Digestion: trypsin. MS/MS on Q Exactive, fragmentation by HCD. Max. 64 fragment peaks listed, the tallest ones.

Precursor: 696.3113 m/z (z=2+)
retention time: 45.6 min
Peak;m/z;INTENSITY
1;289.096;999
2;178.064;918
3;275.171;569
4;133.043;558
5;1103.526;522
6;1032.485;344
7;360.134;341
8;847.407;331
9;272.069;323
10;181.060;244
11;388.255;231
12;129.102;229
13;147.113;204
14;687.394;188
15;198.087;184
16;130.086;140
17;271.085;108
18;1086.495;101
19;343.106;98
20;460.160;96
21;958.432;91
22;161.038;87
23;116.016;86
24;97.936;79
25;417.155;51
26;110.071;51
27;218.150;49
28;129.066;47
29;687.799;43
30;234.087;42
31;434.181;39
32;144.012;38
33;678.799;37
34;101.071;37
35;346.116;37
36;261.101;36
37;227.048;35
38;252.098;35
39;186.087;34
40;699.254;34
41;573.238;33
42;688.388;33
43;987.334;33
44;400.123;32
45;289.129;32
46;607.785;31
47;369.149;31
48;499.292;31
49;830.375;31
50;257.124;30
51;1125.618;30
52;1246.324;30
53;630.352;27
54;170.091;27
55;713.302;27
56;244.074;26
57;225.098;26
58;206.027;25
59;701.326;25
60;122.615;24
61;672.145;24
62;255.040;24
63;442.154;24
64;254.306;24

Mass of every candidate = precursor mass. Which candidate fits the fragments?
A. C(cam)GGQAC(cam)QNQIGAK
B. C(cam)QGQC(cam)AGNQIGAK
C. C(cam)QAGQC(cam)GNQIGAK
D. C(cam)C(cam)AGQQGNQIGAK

Best fit: C

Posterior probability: 99%
Ion assignments: 101.07 is imm. Q, 129.07 is int AG, 129.10 is y(1)-H2O, 130.09 is y(1)-NH3, 133.04 is a(1), 147.11 is y(1), 186.09 is int GQ, 218.15 is y(2), 257.12 is int QAG, 261.10 is a(2), 271.09 is b(2)-H2O, 272.07 is b(2)-NH3, 275.17 is y(3), 289.10 is b(2), 343.11 is b(3)-NH3, 346.12 is int GQC(cam), 360.13 is b(3), 388.26 is y(4), 417.16 is b(4), 460.16 is int QC(cam)GN, 499.29 is y(5)-NH3, 607.79 is y(12)-NH3++, 630.35 is y(6), 687.80 is precursor-NH3++, 830.38 is y(8)-NH3, 847.41 is y(8), 958.43 is y(9)-NH3, 987.33 is b(9)-NH3, 1032.49 is y(10), 1086.50 is y(11)-NH3, 1103.53 is y(11)